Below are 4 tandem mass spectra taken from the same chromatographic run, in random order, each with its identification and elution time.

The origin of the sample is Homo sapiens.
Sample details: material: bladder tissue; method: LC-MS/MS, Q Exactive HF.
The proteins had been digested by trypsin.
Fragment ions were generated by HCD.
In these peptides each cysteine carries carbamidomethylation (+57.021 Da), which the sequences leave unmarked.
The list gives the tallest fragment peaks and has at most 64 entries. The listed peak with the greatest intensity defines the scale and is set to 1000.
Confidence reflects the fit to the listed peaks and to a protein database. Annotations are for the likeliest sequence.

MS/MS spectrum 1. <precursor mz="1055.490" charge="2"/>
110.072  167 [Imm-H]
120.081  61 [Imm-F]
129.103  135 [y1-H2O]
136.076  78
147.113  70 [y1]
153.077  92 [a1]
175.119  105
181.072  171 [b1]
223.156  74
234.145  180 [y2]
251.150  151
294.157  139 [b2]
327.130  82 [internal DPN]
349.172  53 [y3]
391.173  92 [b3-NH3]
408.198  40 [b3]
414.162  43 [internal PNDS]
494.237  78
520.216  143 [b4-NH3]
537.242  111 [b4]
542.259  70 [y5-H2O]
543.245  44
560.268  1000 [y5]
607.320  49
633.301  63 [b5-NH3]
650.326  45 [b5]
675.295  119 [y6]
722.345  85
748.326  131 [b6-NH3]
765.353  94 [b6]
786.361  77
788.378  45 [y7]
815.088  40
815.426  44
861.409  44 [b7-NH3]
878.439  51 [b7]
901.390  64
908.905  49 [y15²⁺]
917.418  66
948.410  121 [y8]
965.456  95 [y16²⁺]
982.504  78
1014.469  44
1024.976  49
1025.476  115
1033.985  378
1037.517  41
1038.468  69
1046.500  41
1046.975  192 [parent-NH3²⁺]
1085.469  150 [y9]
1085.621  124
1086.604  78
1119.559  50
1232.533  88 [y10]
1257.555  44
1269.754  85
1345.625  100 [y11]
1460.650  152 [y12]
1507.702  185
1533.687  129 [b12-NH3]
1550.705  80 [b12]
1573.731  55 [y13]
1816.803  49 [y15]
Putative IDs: {"[+43.0058]-HLNEIDLFHCIDPNDSK": "confident"}
Eluted at 79.7 min

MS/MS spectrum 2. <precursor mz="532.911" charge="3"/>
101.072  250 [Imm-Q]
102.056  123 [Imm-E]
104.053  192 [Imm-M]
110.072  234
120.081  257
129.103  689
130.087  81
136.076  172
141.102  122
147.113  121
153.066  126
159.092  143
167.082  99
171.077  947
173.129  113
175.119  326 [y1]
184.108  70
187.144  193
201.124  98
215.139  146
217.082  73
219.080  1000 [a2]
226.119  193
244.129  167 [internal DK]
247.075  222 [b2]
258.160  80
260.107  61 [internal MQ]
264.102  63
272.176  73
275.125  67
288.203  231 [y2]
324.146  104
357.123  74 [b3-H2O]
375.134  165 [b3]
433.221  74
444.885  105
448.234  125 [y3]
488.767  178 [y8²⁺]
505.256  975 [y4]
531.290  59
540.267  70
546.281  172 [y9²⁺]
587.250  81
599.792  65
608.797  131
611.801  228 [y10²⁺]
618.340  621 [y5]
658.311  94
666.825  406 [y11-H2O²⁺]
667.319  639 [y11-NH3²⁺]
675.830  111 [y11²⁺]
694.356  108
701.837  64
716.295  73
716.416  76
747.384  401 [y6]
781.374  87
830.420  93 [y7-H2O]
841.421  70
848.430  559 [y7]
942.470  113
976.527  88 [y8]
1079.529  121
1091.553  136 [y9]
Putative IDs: {"DMQMDKTELGCLR": "confident"}
Eluted at 50.3 min

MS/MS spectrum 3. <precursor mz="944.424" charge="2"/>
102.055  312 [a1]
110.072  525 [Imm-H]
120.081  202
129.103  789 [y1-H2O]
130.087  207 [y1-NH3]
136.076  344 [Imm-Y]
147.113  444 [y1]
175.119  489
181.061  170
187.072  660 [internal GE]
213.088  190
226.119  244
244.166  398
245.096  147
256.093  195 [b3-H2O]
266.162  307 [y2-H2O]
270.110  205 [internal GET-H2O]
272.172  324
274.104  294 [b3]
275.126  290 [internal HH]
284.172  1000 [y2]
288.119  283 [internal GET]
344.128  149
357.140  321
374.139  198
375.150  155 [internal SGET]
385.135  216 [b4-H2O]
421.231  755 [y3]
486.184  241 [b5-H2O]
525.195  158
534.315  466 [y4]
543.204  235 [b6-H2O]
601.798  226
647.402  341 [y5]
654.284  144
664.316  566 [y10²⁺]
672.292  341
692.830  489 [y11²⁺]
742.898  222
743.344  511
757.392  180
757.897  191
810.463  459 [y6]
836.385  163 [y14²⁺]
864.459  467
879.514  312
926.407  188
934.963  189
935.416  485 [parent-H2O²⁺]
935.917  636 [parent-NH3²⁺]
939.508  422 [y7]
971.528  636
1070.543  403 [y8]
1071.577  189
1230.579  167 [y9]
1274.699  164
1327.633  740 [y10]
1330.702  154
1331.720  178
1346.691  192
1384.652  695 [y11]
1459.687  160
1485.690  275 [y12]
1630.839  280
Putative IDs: {"ESGETGPCMEYLLHHK": "confident"}
Eluted at 50.6 min

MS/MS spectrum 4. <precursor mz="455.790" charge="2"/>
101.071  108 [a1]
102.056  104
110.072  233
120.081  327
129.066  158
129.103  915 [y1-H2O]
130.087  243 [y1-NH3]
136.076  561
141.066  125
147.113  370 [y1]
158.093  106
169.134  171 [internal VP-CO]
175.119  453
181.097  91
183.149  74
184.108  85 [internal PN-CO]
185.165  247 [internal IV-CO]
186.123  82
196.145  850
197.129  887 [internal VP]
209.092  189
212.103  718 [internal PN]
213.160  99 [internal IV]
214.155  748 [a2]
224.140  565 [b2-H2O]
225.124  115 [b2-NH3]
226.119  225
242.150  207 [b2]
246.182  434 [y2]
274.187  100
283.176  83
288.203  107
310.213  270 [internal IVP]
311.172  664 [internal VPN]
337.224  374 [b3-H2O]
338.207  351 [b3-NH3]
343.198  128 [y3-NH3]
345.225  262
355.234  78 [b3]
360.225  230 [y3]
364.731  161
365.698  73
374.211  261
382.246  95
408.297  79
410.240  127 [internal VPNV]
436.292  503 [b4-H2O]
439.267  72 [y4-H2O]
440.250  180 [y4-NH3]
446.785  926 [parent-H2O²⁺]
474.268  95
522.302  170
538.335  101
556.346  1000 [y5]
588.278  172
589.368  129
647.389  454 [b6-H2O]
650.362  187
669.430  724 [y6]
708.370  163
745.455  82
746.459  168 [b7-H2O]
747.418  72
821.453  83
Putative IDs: {"QLIVPNVK": "confident"}
Eluted at 45.7 min